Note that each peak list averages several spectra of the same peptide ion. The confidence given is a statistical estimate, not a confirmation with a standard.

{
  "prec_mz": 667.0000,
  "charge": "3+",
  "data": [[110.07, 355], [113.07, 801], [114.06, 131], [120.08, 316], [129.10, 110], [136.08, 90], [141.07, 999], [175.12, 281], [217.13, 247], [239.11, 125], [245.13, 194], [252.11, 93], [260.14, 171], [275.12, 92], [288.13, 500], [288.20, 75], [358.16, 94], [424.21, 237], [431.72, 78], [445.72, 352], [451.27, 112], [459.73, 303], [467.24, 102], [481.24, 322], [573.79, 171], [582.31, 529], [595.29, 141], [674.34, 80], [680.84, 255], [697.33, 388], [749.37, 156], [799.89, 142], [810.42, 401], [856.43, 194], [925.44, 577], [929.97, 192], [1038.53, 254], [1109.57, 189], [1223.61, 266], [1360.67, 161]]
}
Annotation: 175.12 y1+ +R | 288.20 y2+ +L | 451.27 y3+ +Y | 582.31 y4+ +M | 697.33 y5+ +D | 810.42 y6+ +L | 925.44 y7+ +D | 1038.53 y8+ +L | 1109.57 y9+ +A | 1223.61 y10+ +N | 1360.67 y11+ +H | 680.84 y11++ | 749.37 y12++ +H | 799.89 y13++ +T | 929.97 y15++ +FI | 141.07 b1+ +[Carbamyl]-P | 288.13 b2+ +F | 445.72 b7++ | 481.24 b8++ +A | 595.29 b10++ +LD | 113.07 a1+ | 260.14 a2+ | 239.11 int TH | 252.11 int HN | 275.12 int HH | 110.07 Imm-H | 120.08 Imm-F | 136.08 Imm-Y
Best match: [Carbamyl]-PFITHHNALDLDMYLR - 99%
Modifications: carbamylation on the N-terminus | Elemental formula: C90H135N25O25S | Calculated monoisotopic mass: 1997.9782 Da | Backbone bonds with an ion: 15 of 15 | Stretches of unproven order: none

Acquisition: The sample analysed here came from Escherichia coli. Note that fragmentation was by HCD.